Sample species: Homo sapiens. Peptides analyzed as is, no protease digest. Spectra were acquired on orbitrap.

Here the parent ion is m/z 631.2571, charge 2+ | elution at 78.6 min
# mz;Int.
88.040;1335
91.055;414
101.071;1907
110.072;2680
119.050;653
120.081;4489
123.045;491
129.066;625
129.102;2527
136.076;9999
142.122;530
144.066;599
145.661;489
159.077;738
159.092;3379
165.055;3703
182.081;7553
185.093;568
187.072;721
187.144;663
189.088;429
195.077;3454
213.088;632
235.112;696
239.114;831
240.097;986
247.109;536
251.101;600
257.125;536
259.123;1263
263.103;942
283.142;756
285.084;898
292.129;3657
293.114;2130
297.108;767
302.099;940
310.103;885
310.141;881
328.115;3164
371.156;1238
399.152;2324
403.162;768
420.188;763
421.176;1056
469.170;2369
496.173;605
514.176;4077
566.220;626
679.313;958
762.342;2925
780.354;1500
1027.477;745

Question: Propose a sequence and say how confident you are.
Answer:
1. [Gln->pyro-Glu]-QTDADFYQQY	confident

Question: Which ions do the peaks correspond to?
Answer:
182.081,y1
310.141,y2
213.088,b2
328.115,b3
399.152,b4
514.176,b5
292.129,y2-H2O
293.114,y2-NH3
420.188,y3-H2O
421.176,y3-NH3
195.077,b2-H2O
310.103,b3-H2O
496.173,b5-H2O
185.093,a2
371.156,a4
159.077,DA-CO internal
187.072,DA internal
257.125,QQ internal
263.103,DF internal
302.099,DAD internal
88.040,imm(D)
101.071,imm(Q)
120.081,imm(F)
136.076,imm(Y)

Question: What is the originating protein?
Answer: Zinc finger and BTB domain-containing protein 17 (ZBTB17, Q13105), residues 748 to 757.

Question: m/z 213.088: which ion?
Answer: The peak at m/z 213.088 is the ion b2, which here means the first 2 residues (QT), charge 1+.

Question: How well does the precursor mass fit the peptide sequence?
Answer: The calculated value is m/z 631.2540, and the resulting error is +4.9 ppm.

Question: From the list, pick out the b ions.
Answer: b2, b3, b4 and b5.